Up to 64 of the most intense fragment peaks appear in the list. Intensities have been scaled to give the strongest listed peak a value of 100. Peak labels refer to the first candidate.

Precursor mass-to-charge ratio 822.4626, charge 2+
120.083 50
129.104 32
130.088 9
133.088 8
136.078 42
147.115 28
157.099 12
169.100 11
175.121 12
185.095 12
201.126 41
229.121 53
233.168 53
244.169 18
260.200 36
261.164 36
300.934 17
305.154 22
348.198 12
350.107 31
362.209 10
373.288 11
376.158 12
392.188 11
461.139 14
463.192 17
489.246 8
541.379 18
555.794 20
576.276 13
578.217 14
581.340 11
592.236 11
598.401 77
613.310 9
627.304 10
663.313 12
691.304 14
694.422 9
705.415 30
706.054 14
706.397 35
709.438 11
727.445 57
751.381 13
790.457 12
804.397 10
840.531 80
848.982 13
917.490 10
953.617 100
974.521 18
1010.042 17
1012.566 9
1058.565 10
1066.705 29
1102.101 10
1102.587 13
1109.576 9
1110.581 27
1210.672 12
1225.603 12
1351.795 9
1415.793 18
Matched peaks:
* 147.12 = y1 +K
* 260.20 = y2 +L
* 373.29 = y3 +I
* 541.38 = y5 +PA
* 598.40 = y6 +G
* 727.45 = y7 +E
* 840.53 = y8 +L
* 953.62 = y9 +L
* 1066.71 = y10 +I
* 1415.79 = y13 +SDM[Oxidation]
* 229.12 = b2 +VE
* 578.22 = b5 +SDM[Oxidation]
* 691.30 = b6 +I
* 804.40 = b7 +L
* 129.10 = y1-H2O
* 130.09 = y1-NH3
* 709.44 = y7-H2O
* 1351.80 = y13-CH4SO
* 627.30 = b6-CH4SO
* 201.13 = a2
* 663.31 = a6
* 790.46 = prec-CH4SO++
* 169.10 = int. PA
* 350.11 = int. SDM[Oxidation]
* 376.16 = int. DM[Oxidation]I
* 463.19 = int. SDM[Oxidation]I
* 489.25 = int. DM[Oxidation]IL
Shortlist:
* VESDM[Oxidation]ILLEGPAILK - almost certain
Molecular formula: C73H126N16O24S | Precursor error: +15.5 ppm | Bond coverage: 10 of 14 | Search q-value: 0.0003 | Protein: UDP-N-acetylglucosamine 1-carboxyvinyltransferase (murA, A0AAW8RAK4) | Location: 348-362 | Taxon: Carnobacterium divergens | Observed mass: 1642.911 Da

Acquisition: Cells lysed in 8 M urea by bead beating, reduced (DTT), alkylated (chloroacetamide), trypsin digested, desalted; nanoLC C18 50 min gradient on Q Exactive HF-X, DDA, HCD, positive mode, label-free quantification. The sample: material: bacterial cells; medium: meat simulation medium; time: exponential growth phase. For digestion, trypsin was used. Instrument: Q Exactive HF-X, HCD.